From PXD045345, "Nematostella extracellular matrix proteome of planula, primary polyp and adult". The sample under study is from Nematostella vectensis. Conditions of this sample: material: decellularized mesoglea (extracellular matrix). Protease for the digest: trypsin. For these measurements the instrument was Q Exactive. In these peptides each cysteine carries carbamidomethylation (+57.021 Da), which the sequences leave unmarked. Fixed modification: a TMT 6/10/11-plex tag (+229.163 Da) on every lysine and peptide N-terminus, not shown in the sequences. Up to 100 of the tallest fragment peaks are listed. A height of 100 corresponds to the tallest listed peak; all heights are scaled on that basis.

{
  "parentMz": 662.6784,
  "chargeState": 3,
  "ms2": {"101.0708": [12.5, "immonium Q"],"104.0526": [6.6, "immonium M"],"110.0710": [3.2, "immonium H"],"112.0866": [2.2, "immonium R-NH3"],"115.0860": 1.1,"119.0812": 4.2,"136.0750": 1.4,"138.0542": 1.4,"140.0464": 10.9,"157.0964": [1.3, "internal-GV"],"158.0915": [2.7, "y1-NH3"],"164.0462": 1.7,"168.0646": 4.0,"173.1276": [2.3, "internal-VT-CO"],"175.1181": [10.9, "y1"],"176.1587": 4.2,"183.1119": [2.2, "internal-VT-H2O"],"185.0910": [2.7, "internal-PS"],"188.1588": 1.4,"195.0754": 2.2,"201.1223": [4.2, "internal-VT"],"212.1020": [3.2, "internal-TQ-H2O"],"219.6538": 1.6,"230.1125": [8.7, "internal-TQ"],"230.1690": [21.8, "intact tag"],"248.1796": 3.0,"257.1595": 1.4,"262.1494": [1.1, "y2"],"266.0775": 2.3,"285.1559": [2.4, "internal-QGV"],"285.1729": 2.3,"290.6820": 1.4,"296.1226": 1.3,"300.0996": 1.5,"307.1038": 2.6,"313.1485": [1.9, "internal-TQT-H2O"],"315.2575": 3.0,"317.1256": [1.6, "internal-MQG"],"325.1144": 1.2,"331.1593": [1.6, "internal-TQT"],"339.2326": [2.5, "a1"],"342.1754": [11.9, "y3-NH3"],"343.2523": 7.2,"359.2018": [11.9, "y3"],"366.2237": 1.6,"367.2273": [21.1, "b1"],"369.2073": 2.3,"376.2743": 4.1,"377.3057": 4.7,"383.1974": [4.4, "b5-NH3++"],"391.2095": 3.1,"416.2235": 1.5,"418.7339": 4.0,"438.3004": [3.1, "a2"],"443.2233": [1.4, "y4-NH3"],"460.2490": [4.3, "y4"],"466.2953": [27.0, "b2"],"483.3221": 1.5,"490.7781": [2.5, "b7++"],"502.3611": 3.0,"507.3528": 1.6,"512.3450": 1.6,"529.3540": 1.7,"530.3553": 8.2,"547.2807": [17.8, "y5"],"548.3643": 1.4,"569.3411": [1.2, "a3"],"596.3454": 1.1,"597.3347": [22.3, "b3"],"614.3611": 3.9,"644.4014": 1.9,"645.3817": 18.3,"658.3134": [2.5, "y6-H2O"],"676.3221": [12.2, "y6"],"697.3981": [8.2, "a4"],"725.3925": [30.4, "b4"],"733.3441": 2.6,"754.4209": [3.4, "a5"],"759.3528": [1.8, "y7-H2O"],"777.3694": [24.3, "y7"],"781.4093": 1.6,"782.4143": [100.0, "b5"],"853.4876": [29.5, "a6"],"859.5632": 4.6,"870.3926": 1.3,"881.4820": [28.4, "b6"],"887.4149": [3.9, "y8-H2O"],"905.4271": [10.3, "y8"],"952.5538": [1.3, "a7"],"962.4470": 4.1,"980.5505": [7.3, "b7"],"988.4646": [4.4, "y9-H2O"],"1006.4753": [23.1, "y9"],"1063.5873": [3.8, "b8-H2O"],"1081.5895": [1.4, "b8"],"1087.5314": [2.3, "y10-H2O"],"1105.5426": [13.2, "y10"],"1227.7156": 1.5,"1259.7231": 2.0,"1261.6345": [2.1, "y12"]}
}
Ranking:
* HVMQGVVTQTESTPSR 99%
Modifications: only the fixed ones; Chemical formula: C80[13C]4H141N24[15N]O28S; Precursor mass error: -3.5 ppm; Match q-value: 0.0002; Taxon: Nematostella vectensis; Observed mass: 1985.013 Da; Residues whose order the peaks leave open: none